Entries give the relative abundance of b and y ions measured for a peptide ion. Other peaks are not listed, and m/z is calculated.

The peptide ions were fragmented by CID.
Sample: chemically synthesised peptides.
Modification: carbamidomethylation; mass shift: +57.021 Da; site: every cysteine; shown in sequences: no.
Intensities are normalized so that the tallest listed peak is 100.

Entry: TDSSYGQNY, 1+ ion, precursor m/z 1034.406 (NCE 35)
296.124 4 y2
304.114 4 b3
424.183 10 y3
481.204 27 y4
554.209 18 b5
611.231 5 b6
644.267 47 y5
731.299 28 y6
739.289 69 b7
818.332 81 y7
853.332 100 b8

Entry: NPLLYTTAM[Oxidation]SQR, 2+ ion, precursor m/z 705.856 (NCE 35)
212.103 3 b2
303.178 3 y2
325.187 23 b3
390.210 17 y3
438.271 29 b4
487.224 4 y8 2+
537.245 20 y4
600.308 6 y10 2+
601.334 21 b5
608.282 29 y5
648.834 10 y11 2+
803.430 5 b7
810.377 49 y7
874.467 7 b8
973.441 100 y8
1021.502 13 b9
1086.525 27 y9
1108.534 4 b10
1199.609 3 y10
1236.593 4 b11

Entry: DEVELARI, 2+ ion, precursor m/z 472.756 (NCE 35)
245.077 76 b2
288.203 24 y2
344.145 46 b3
350.721 19 y6 2+
359.240 66 y3
407.209 71 b7 2+
415.243 4 y7 2+
586.272 20 b5
601.367 100 y5
657.309 15 b6
700.435 78 y6
813.410 31 b7

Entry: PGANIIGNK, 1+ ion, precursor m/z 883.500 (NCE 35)
261.156 2 y2
318.177 7 y3
340.162 34 b4
431.261 61 y4
453.246 100 b5
544.345 23 y5
566.330 80 b6
623.351 27 b7
658.388 23 y6
729.425 24 y7
737.394 59 b8
786.447 16 y8

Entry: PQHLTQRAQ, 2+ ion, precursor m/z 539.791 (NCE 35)
218.114 3 y2
226.119 21 b2
363.178 19 b3
374.215 12 y3
427.236 100 y7 2+
431.238 22 b7 2+
466.757 59 b8 2+
476.262 29 b4
491.265 17 y8 2+
502.273 18 y4
577.309 6 b5
603.321 60 y5
705.368 5 b6
716.405 45 y6
853.464 68 y7
861.469 5 b7
932.506 13 b8

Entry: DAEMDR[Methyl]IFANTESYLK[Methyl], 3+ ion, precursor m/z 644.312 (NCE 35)
187.071 8 b2
219.142 3 y3 2+
262.658 3 y4 2+
274.213 5 y2
316.114 27 b3
327.179 3 y5 2+
366.653 6 b6 2+
377.703 3 y6 2+
423.195 26 b7 2+
434.724 13 y7 2+
437.276 11 y3
447.154 11 b4
470.243 14 y8 2+
496.729 65 b8 2+
524.308 53 y4
532.247 100 b9 2+
543.777 41 y9 2+
562.181 11 b5
589.269 37 b10 2+
600.319 37 y10 2+
653.350 59 y5
685.377 13 y11 2+
704.314 21 b12 2+
732.298 31 b6
742.891 39 y12 2+
747.830 15 b13 2+
754.398 40 y6
808.411 87 y13 2+
829.362 6 b14 2+
845.382 75 b7
868.441 64 y7
872.932 93 y14 2+
885.904 31 b15 2+
908.451 10 y15 2+
939.478 50 y8
992.451 36 b8
1063.488 32 b9
1086.547 23 y9
1177.531 7 b10

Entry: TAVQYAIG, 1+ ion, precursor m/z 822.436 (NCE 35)
400.219 3 b4
551.282 3 y5
563.282 7 b5
634.320 30 b6
650.351 1 y6
747.404 100 b7

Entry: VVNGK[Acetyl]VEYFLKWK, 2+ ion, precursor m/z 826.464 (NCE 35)
313.187 2 b3
333.192 14 y2
370.208 2 b4
384.716 2 b7 2+
442.755 1 y6 2+
461.287 12 y3
466.248 2 b8 2+
540.314 9 b5
556.811 2 y8 2+
574.371 14 y4
596.324 3 b10 2+
639.382 10 b6
641.863 3 y9 2+
660.372 4 b11 2+
670.374 22 y10 2+
721.440 17 y5
727.396 100 y11 2+
753.411 4 b12 2+
768.425 10 b7
776.930 20 y12 2+
884.503 25 y6
931.488 6 b8
1013.545 53 y7
1078.557 7 b9
1112.614 54 y8
1191.641 13 b10
1282.719 6 y9
1319.736 4 b11
1339.741 16 y10
1453.784 17 y11
1505.815 15 b12

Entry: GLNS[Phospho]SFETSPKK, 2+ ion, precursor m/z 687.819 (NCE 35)
275.208 10 y2
285.156 26 b3
345.195 3 y6 2+
372.261 100 y3
418.729 3 y7 2+
452.154 2 b4
459.293 69 y4
462.245 3 y8 2+
539.186 6 b5
545.744 7 y9 2+
560.340 74 y5
602.766 99 y10 2+
614.766 4 b11 2+
659.308 60 y11 2+
689.383 1 y6
815.297 6 b7
836.451 62 y7
916.345 12 b8
923.483 2 y8
1003.377 37 b9
1090.482 27 y9
1100.430 2 b10
1204.525 9 y10
1228.525 12 b11

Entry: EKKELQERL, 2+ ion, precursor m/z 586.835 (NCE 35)
258.145 4 b2
288.203 11 y2
386.240 5 b3
417.246 12 y3
458.267 70 y7 2+
515.282 7 b4
521.288 59 b8 2+
522.314 100 y8 2+
545.304 37 y4
628.366 5 b5
658.388 45 y5
756.425 4 b6
787.431 65 y6
885.468 5 b7
915.526 62 y7
1043.621 1 y8

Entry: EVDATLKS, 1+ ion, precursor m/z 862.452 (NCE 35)
344.145 11 b3
347.229 24 y3
415.182 13 b4
448.277 24 y4
516.230 43 b5
519.314 54 y5
629.314 100 b6
634.341 30 y6
733.409 17 y7
757.409 80 b7

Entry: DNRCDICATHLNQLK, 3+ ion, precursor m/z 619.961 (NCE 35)
251.653 11 y4 2+
260.197 27 y2
273.608 3 b4 2+
331.122 11 b5 2+
376.724 35 y6 2+
386.178 5 b3
387.664 11 b6 2+
388.255 16 y3
427.248 14 y7 2+
462.767 30 y8 2+
467.679 11 b7 2+
502.298 57 y4
503.197 14 b8 2+
542.782 35 y9 2+
546.209 8 b4
599.324 100 y10 2+
615.382 14 y5
661.236 54 b5
678.793 41 b11 2+
735.814 35 b12 2+
736.853 43 y12 2+
752.441 51 y6
774.320 27 b6
799.844 46 b13 2+
814.903 49 y13 2+
853.489 38 y7
856.386 38 b14 2+
871.925 3 y14 2+
924.526 24 y8
1005.388 41 b8
1084.557 5 y9
1106.435 8 b9
1243.494 5 b10

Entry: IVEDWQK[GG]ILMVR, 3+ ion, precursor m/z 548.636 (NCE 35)
175.119 3 y1
213.160 11 b2
274.187 4 y2
316.202 2 y5 2+
342.202 2 b3
405.228 20 y3
437.271 6 y6 2+
457.229 6 b4
501.300 3 y7 2+
507.256 8 b7 2+
518.312 30 y4
563.798 7 b8 2+
594.340 13 y8 2+
620.340 5 b9 2+
631.396 13 y5
643.309 5 b5
651.853 7 y9 2+
685.860 2 b10 2+
716.374 100 y10 2+
735.395 1 b11 2+
765.909 15 y11 2+
771.367 10 b6
873.534 1 y6
1013.505 2 b7
1126.589 1 b8

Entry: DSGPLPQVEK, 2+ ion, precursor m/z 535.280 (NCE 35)
203.066 4 b2
260.088 2 b3
276.155 7 y2
300.671 2 y5 2+
357.140 5 b4
375.224 11 y3
405.740 54 y7 2+
434.250 100 y8 2+
470.225 33 b5
477.766 11 y9 2+
503.282 9 y4
567.277 1 b6
600.335 90 y5
695.336 9 b7
713.419 5 y6
794.404 8 b8
810.472 21 y7
867.493 18 y8
923.447 12 b9